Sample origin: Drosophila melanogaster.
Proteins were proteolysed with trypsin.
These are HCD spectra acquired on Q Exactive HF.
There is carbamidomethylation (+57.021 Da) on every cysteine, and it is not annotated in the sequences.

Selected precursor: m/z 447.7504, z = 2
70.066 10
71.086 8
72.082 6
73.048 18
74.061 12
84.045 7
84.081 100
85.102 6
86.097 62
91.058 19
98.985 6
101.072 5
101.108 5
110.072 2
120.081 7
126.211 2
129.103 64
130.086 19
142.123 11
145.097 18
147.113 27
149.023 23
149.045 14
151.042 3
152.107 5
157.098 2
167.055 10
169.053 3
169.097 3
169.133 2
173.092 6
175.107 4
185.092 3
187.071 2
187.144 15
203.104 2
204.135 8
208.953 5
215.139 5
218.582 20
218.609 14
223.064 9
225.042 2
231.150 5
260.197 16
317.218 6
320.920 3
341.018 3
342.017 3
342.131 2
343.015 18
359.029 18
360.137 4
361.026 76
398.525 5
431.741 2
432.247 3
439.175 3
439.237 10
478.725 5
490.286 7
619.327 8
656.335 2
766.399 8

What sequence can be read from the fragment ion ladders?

Precursor record: m/z 447.7504 | charge 2+ | neutral mass 893.486 Da.

With water plus a proton (19.018) as the starting point, the y ladder from the C-terminus reads:
y1 147.113: +128.095 = K
y2 260.197: +113.084 = L/I
y4 490.286: +230.089 = a gap consistent with E + T, or M + V
y5 619.327: +129.041 = E
y6 766.399: +147.072 = F
Step from the last y ion to MH+: 128.09 = K

Sequence with mass gaps: KFE[230.089]LK. Read L as L or I.

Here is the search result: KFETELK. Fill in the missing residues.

230.089 Da is TE, whose residues add up to 230.090.
Total: 893.486 Da calculated, 893.486 Da from the precursor.

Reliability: 99%
What each peak is:
ion	m/z
immonium T	74.061
immonium E-H2O	84.045
immonium K-NH3	84.081
immonium L/I	86.097
a1	101.108
immonium F	120.081
y1-H2O	129.103
y1-NH3	130.086
y1	147.113
y2	260.197
p-NH3++	439.237
y4	490.286
y5	619.327
y6	766.399